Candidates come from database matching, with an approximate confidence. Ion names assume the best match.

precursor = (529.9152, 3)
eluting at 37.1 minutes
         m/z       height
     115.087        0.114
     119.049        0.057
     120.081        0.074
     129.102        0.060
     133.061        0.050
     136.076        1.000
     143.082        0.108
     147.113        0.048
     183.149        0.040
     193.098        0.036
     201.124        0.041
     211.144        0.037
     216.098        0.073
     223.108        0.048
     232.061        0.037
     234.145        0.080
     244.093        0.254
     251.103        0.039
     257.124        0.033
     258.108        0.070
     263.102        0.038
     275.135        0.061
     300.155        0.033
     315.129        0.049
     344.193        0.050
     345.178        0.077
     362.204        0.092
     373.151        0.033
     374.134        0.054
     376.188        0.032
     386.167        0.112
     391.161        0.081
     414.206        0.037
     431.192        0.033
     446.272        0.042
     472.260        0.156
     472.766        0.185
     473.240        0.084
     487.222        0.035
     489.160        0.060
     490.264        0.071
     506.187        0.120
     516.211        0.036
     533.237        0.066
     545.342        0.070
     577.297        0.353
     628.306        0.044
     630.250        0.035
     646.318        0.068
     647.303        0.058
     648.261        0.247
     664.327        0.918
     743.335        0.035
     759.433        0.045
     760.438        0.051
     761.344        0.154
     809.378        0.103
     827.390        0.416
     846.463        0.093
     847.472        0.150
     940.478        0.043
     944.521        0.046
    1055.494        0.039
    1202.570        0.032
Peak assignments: 136.076: Y immonium; 664.327: y6; 827.390: y7; 577.297: y5; 244.093: int(DQ); 648.261: b6; 761.344: b7; 506.187: int(DQFD); 115.087: a2; 386.167: b4; 143.082: b2; 809.378: y7-18; 362.204: y3; 473.240: y4-17; 391.161: int(DQF); 234.145: y2; 345.178: y3-17; 120.081: F immonium; 216.098: int(SQ); 490.264: y4; 258.108: b3; 646.318: y6-18; 533.237: b5; 129.102: y1-18; 647.303: y6-17; 344.193: y3-18; 315.129: int(ADQ); 147.113: y1; 223.108: int(YS-28); 940.478: y8; 251.103: int(YS); 1055.494: y9; 263.102: int(FD); 516.211: b5-17; 630.250: b6-18; 743.335: b7-18; 257.124: int(QQ); 431.192: int(SSQQ); 376.188: int(FDI); 1202.570: y10
Match: AADQFDIYSSQQSK (99%)
Chemical formula: C68H102N18O26
Calculated mass: 1586.7213 Da
Mass error: +1.6 ppm
Explained intensity: 78%
Bonds covered: 12 of 13
Protein match: UPF0461 protein C5orf24 (C5orf24, Q7Z6I8)
Location: 28-41
Species: Homo sapiens
Order taken from the database: none

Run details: The sample material stems from Homo sapiens. The proteins underwent trypsin digestion. Spectra were acquired by HCD fragmentation.